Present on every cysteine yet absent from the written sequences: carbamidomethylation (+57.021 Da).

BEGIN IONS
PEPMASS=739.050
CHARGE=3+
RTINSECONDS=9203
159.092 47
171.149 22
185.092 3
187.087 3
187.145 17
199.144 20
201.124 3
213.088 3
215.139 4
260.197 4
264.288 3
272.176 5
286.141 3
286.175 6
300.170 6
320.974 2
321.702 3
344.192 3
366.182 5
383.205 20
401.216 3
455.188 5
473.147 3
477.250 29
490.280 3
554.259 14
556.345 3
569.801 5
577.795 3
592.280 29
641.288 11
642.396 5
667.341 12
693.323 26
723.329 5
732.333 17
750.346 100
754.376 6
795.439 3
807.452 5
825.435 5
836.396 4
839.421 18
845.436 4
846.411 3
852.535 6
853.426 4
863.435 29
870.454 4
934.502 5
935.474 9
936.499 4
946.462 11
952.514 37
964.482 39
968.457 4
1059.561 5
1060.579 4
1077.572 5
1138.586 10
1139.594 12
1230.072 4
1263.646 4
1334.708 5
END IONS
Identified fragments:
ion	m/z
imm(W)	159.092
a(2)	171.149
internal-SP	185.092
internal-LT-CO	187.145
b(2)	199.144
internal-PD	213.088
internal-LT	215.139
y(2)	260.197
internal-IW-CO	272.176
b(3)	286.175
internal-IW	300.170
internal-WLT	401.216
internal-PDNQ	455.188
y(4)	477.250
internal-PDNQV	554.259
y(5)	592.280
internal-PDNQVI	667.341
y(6)	693.323
b(7)-NH3	723.329
y(7)-H2O	732.333
y(7)	750.346
b(8)	839.421
y(8)-NH3	846.411
y(8)	863.435
b(9)-H2O	934.502
b(9)-NH3	935.474
y(9)-H2O	946.462
b(9)	952.514
y(9)	964.482
y(10)-H2O	1059.561
y(10)	1077.572
b(10)	1138.586
b(10) 13C	1139.594
y(11)	1263.646
b(12)-H2O	1334.708
Candidate: VVSPDNQVIWLTIGTN(deam)GCLK [secure]
Mods: deamidation on N16 | Chemical formula: C98H159N25O31S | Calculated mass: 2214.1355 Da | Matched intensity: 81% | Bond coverage: 12 of 19 | Protein: Teneurin-3 (TENM3, Q9P273) | Species: Homo sapiens | Neutral mass: 2214.128 Da

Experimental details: Sample source (organism): Homo sapiens. Recorded for this sample: strain: OVCAR3; material: exosomes from cell culture; health: epithelial ovarian cancer; method: Q Exactive LC-MS/MS. Digested with trypsin. Fragmented using HCD.